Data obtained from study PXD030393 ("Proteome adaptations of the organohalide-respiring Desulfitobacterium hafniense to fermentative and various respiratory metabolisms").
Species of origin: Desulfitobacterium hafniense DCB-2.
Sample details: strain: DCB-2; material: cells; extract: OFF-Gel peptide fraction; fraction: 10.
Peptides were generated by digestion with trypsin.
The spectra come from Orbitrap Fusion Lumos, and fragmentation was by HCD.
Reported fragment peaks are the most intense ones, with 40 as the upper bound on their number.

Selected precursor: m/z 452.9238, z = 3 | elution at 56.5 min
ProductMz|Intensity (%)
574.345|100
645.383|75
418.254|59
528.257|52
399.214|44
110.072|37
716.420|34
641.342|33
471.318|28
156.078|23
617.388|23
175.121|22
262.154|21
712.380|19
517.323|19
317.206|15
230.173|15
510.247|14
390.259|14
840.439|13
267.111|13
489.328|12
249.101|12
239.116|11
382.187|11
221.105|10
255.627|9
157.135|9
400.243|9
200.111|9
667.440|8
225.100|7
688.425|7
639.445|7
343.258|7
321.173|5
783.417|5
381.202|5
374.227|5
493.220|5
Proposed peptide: [+229.1629]-STVGAALEHSR [99%]
PTMs: a TMT 6/10/11-plex tag on the N-terminus | Calculated mass: 1355.7360 Da | Backbone bonds with an ion: 10 of 10 | Cleavage: one end was not made by the enzyme | Stretches of unproven order: none
Peak annotations:
110.072 → Imm-H
175.121 → y1+
200.111 → y3++
225.100 → internal-HS
230.173 → intact tag
239.116 → internal-EH-CO
249.101 → internal-EH-H2O
255.627 → y4-H2O++
262.154 → y2+
267.111 → internal-EH
317.206 → b1+
321.173 → y5++
381.202 → y3-H2O+
382.187 → y3-NH3+
390.259 → a2+
399.214 → y3+
400.243 → b2-H2O+
418.254 → b2+
489.328 → a3+
510.247 → y4-H2O+
517.323 → b3+
528.257 → y4+
574.345 → b4+
617.388 → a5+
641.342 → y5+
645.383 → b5+
688.425 → a6+
712.380 → y6+
716.420 → b6+
783.417 → y7+
840.439 → y8+